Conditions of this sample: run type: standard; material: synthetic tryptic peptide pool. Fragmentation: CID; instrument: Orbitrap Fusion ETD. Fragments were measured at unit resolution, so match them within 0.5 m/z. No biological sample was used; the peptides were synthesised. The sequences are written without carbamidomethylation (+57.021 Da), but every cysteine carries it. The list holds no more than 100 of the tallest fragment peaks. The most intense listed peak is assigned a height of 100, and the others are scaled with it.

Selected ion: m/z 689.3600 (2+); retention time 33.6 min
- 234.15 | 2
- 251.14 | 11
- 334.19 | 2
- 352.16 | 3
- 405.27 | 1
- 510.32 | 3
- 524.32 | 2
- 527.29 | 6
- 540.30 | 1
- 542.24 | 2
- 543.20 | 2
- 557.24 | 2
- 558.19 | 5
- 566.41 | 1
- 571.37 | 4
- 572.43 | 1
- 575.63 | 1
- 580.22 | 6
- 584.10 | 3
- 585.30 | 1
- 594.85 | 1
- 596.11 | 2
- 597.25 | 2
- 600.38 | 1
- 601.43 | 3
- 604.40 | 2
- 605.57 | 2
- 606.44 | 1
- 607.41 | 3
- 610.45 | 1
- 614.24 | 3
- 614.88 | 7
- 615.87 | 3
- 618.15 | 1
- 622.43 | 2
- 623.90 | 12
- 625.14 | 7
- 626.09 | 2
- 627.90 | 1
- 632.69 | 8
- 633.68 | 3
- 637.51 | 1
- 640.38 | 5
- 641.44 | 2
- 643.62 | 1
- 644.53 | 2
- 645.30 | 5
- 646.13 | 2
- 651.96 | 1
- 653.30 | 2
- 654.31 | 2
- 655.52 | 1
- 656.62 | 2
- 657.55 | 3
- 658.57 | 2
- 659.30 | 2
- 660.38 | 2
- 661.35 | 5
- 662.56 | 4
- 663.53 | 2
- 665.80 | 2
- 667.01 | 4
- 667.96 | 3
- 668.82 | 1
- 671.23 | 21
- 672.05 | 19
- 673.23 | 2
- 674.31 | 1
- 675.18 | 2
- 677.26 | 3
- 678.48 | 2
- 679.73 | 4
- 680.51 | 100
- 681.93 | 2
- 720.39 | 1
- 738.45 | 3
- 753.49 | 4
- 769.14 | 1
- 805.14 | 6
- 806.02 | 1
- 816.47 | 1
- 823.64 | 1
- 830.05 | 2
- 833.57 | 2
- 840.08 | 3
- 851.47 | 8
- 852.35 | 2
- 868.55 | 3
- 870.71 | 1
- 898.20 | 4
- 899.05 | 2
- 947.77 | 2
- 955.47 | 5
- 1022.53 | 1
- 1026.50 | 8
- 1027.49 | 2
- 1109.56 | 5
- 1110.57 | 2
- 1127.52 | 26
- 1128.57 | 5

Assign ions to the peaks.
527.29 -> y5, 640.38 -> y6, 753.49 -> y7, 868.55 -> y8, 955.47 -> y9, 1026.50 -> y10, 1127.52 -> y11, 251.14 -> b2, 352.16 -> b3, 510.32 -> b5, 738.45 -> b7, 851.47 -> b8, 1109.56 -> y11-H2O, 597.25 -> a6, 623.90 -> b12(2+) or y12-H2O(2+), 680.51 -> precursor-H2O(2+), 641.44 -> y6 13C, 852.35 -> b8 13C, 1027.49 -> y10 13C, 1128.57 -> y11 13C

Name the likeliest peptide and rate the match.
LHTASDLLGNHSL
Certainty: 0.99